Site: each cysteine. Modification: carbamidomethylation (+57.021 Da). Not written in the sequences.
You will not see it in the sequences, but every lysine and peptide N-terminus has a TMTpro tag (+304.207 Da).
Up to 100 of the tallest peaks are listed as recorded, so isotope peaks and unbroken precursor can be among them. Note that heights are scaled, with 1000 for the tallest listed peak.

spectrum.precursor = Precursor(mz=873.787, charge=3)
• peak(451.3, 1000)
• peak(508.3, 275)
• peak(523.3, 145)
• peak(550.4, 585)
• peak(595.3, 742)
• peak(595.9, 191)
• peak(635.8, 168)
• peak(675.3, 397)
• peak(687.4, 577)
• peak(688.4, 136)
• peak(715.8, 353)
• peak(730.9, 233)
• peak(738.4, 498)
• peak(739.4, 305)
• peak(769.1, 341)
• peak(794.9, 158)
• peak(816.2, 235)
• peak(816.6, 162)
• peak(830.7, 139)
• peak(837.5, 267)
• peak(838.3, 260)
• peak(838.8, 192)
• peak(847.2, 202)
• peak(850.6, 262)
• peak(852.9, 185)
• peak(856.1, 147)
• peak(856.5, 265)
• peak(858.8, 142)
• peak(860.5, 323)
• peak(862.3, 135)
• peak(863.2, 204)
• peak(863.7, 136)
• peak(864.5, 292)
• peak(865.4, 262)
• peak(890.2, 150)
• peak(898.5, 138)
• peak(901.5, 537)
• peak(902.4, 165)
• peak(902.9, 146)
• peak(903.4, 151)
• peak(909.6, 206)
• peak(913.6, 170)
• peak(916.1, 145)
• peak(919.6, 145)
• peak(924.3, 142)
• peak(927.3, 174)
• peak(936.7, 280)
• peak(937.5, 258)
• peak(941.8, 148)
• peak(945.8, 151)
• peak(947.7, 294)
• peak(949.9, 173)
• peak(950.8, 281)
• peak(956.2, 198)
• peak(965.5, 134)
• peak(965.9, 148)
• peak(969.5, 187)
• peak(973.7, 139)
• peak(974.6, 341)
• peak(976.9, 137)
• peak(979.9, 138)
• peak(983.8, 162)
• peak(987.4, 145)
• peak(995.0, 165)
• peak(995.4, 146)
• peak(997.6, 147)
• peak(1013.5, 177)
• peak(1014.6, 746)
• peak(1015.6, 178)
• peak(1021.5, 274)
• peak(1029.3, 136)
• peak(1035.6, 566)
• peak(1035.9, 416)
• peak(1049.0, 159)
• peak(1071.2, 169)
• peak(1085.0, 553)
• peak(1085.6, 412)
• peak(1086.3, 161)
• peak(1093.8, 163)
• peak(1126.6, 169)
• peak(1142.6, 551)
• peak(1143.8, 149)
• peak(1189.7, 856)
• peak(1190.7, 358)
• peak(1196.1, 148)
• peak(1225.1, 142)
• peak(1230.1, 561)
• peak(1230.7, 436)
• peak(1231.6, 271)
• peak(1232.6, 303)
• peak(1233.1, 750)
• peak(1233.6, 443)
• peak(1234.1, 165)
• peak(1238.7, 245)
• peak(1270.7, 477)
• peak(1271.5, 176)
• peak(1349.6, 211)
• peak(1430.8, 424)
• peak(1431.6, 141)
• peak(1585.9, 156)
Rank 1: AFSQYLQQCPFEEHVK
Probability: 0.99
Runners-up: none in contention
PTMs: only the fixed ones | Elemental formula: C107[13C]14H181N25[15N]4O33S | Intensity explained: 40% | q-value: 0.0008 | Observed mass: 2618.339 Da | Stretches of unproven order: A1-F2, S3-Q4, P10-E12
Peak identities:
ion	m/z
y1	451.3
y2	550.4
y3	687.4
y4	816.6
y7	1189.7
y7^2+	595.3
y8	1349.6
y8^2+	675.3
y12^2+	941.8
y14^2+	1049.0
b2	523.3
b4	738.4
b5	901.5
b6	1014.6
b7	1142.6
b8	1270.7
b8^2+	635.8
b9	1430.8
b9^2+	715.8
b12^2+	902.9
b14^2+	1035.6
b15^2+	1085.0
y3 M+1	688.4
b6 M+1	1015.6
b7 M+1	1143.8
y7 M+1	1190.7
b9 M+1	1431.6

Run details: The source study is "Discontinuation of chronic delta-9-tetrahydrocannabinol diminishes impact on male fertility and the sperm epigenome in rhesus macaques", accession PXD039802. Biological source: Macaca mulatta. Seminal fluid proteins digested on S-Trap micro with trypsin, labelled with TMTpro 18-plex in two plexes with pooled references; 2D reversed-phase fractionation (20 fractions), 140-min LC, Orbitrap Fusion SPS-MS3. The sample: run type: fraction series; material: seminal fluid; mixed conditions: pre-THC, moderate THC, heavy THC and post-discontinuation samples plus pooled reference. Peptides were generated by digestion with trypsin. Analysis was carried out on Orbitrap Fusion. Fragments were measured at unit resolution, so match them within 0.5 m/z.